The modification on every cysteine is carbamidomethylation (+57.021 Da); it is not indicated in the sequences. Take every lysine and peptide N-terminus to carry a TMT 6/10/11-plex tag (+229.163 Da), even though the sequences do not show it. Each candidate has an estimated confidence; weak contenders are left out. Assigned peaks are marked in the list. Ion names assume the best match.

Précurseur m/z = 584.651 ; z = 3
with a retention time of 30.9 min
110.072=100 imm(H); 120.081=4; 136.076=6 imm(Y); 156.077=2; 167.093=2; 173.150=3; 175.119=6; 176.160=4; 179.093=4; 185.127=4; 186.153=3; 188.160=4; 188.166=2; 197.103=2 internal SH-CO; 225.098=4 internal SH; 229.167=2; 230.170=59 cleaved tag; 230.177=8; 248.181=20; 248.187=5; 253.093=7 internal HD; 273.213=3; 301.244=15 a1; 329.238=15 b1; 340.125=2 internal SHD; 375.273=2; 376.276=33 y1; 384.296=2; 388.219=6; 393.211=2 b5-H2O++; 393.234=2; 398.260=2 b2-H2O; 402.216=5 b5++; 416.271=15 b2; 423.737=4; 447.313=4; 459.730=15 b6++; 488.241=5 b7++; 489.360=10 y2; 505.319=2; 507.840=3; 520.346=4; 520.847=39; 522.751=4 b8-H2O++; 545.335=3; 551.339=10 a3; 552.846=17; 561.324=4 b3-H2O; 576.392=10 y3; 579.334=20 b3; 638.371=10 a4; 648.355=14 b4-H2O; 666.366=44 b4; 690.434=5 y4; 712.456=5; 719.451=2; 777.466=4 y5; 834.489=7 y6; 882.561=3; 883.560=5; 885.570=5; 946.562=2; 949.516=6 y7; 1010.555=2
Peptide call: VSYSHDGSNSLK
Confidence in the match: 99%
Also possible: nothing close
Modifications: only the fixed ones
Calculated monoisotopic mass: 1750.9256 Da
Explained intensity: 70%
Cleavages seen: 11 of 11
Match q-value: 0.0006
Species: Homo sapiens
Residues the ladder does not order: none

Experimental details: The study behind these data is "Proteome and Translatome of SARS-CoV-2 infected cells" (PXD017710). Taxonomy: Homo sapiens. Recorded for this sample: run type: fraction series; material: cells; fraction: 8. The protein sample was treated with trypsin for digestion. Measured on Q Exactive HF (HCD).